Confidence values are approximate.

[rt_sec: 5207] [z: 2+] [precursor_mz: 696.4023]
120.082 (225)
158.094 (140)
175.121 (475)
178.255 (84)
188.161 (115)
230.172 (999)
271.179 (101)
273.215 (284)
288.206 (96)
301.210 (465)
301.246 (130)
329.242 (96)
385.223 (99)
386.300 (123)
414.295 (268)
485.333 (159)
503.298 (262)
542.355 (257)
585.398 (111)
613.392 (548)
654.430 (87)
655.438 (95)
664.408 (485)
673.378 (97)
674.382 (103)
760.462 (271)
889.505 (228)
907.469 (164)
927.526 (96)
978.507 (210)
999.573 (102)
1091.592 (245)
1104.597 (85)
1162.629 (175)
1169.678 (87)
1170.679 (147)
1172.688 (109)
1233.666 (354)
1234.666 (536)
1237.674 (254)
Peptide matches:
1. [TMT6plex]-ALAGAFETNLR, 99%
Formula: C59[13C]4H103N16[15N]O18
Calculated mass: 1390.7772 Da
Precursor error: +9.3 ppm
Intensity explained: 65%
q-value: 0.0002
From protein: Peptidase M20 domain-containing protein 2 (Dhaf_0758, B8FW36)
Protein positions: 286-296
Species: Desulfitobacterium hafniense
Observed mass: 1390.790 Da
Order not fixed by the main ion series: T8-N9
Matched peaks: 120.082 is immonium F | 158.094 is y1-NH3 | 175.121 is y1 | 230.172 is intact tag | 271.179 is y2-NH3 | 273.215 is a1 | 288.206 is y2 | 301.210 is b1 | 385.223 is y3-NH3 | 386.300 is a2 | 414.295 is b2 | 485.333 is b3 | 503.298 is y4 | 542.355 is b4 | 585.398 is a5 | 613.392 is b5 | 760.462 is b6 | 889.505 is b7 | 907.469 is y8 | 978.507 is y9 | 1091.592 is y10 | 1104.597 is b9

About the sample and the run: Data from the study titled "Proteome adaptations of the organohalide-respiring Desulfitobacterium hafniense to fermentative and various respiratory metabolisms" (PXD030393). The analysed material came from Desulfitobacterium hafniense DCB-2. Sample details: strain: DCB-2; material: cells; extract: OFF-Gel peptide fraction; fraction: 07. The protease here was trypsin. MS2 spectra: HCD, acquired on Orbitrap Fusion Lumos.